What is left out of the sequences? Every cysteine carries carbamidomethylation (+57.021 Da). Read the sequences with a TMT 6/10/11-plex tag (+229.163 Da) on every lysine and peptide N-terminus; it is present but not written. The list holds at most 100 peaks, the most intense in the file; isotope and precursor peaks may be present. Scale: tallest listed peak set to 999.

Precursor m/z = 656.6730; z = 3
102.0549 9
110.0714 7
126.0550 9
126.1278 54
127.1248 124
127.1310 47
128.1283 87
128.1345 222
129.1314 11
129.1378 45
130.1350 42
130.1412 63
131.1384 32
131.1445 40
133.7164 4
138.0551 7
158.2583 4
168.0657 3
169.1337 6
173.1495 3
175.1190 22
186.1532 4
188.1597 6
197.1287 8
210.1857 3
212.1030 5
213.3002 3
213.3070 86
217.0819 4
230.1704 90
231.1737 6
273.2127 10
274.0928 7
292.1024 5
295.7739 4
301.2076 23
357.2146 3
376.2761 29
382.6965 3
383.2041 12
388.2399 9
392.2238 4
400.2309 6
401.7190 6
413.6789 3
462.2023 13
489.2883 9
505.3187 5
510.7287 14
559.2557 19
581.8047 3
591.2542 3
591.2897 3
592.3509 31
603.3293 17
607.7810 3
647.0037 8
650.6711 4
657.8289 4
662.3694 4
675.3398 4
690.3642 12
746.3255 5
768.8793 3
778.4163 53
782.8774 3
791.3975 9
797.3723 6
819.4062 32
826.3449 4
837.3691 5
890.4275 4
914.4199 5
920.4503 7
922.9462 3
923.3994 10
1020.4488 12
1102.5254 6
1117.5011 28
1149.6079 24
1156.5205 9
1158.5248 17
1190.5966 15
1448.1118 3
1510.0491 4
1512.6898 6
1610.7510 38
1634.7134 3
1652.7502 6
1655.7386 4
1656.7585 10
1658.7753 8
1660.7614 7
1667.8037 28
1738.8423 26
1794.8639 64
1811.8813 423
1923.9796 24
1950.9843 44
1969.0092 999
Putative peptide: ASTNSETNRGESEK
Est. probability: 0.90
Modified residues: only the fixed ones
Chemical formula: C73[13C]8H136N22[15N]2O32
Calculated mass: 1966.9962 Da
Error: +0.5 ppm
Backbone bonds with an ion: 11 of 13
Species: Homo sapiens
Observed mass: 1966.997 Da
Order taken from the database: N8-R9, G10-E11
Assigned peaks:
102.0549  immonium E
126.1278  reporter ion
127.1248  reporter ion
127.1310  reporter ion
128.1283  reporter ion
128.1345  reporter ion
129.1314  reporter ion
129.1378  reporter ion
130.1350  reporter ion
130.1412  reporter ion
131.1384  reporter ion
131.1445  reporter ion
230.1704  cleaved tag
231.1737  cleaved tag iso1
273.2127  a1
301.2076  b1
376.2761  y1
388.2399  b2
489.2883  b3
505.3187  y2
592.3509  y3
603.3293  b4
650.6711  p-H2O 3+
662.3694  a5
690.3642  b5
778.4163  y5
819.4062  b6
920.4503  b7
1149.6079  y8
1190.5966  b9
1667.8037  y13

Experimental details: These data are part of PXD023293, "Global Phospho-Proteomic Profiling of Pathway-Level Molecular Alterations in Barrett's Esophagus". The biological material was derived from Homo sapiens. The sample: material: esophageal biopsy; multiplexed: Barrett's esophagus, paired adjacent normal and non-Barrett's control biopsies. Digest: trypsin. Instrument used: Q Exactive HF-X. Peaks come from MaxQuant's processed lists, in which most multiply charged fragments are given as 1+.